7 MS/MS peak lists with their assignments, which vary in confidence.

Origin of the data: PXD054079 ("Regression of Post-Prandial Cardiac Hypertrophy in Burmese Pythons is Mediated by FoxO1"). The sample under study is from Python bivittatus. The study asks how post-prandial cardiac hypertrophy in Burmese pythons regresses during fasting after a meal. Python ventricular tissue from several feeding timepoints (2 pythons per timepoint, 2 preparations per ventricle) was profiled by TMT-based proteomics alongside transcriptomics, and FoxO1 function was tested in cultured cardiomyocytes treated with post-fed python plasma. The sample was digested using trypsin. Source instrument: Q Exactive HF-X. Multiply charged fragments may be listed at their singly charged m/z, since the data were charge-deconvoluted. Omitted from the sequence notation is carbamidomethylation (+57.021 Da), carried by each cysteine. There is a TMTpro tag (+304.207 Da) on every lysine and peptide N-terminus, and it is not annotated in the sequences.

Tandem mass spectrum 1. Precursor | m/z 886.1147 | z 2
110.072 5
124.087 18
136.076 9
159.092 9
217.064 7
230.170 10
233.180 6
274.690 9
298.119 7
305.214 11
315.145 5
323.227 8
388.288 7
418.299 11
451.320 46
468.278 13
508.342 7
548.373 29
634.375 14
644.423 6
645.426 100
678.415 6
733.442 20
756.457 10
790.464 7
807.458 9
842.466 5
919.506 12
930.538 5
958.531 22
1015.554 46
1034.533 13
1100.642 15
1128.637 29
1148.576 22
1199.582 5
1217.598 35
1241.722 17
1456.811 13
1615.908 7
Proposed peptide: no reliable match

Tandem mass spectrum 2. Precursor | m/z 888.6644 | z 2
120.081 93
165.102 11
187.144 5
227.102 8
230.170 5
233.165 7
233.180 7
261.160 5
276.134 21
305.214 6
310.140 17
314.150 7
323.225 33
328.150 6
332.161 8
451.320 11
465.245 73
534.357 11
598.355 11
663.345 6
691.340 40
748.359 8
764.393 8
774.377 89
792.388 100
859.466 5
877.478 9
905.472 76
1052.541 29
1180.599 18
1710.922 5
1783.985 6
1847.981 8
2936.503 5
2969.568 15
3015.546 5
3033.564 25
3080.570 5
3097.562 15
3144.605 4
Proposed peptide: not identified

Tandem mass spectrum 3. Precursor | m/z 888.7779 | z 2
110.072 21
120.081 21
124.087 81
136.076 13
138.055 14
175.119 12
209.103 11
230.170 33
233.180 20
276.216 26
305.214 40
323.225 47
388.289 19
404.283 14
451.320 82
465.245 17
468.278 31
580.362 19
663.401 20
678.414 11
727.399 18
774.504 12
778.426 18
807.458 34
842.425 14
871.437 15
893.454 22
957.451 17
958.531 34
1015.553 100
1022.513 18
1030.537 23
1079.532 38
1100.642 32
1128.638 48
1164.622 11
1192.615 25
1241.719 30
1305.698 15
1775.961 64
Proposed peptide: no peptide assigned

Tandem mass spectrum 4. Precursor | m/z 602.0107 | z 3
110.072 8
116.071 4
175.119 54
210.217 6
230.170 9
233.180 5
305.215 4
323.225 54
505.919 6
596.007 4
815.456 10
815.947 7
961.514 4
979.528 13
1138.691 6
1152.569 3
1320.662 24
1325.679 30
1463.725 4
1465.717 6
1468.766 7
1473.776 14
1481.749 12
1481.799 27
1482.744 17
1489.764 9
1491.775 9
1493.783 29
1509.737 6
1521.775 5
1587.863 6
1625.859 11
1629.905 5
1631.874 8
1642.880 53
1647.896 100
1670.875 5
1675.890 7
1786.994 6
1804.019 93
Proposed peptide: no reliable match

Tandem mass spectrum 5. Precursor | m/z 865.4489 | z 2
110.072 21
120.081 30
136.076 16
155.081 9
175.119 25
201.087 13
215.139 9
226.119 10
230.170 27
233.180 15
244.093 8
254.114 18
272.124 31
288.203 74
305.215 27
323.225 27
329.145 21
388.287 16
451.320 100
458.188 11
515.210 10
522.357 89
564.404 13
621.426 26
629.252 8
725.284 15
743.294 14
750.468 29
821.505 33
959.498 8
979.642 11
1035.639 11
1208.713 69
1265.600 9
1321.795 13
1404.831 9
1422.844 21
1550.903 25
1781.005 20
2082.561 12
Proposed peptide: no peptide assigned

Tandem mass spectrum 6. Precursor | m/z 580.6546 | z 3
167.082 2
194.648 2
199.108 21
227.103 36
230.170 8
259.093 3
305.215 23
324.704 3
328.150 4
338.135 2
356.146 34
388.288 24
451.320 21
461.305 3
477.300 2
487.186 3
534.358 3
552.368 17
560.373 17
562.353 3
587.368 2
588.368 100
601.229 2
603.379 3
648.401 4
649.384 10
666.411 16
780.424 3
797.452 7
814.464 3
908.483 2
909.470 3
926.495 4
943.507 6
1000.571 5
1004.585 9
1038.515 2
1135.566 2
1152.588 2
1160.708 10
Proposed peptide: no confident match

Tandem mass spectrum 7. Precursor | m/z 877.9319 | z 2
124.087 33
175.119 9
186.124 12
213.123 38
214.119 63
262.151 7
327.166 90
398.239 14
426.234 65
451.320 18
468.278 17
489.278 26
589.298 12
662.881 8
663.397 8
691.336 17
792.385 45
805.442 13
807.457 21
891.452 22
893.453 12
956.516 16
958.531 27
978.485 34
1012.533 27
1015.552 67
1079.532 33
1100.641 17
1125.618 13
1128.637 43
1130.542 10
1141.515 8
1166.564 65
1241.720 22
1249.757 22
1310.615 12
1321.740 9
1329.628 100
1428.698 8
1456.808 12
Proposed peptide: none found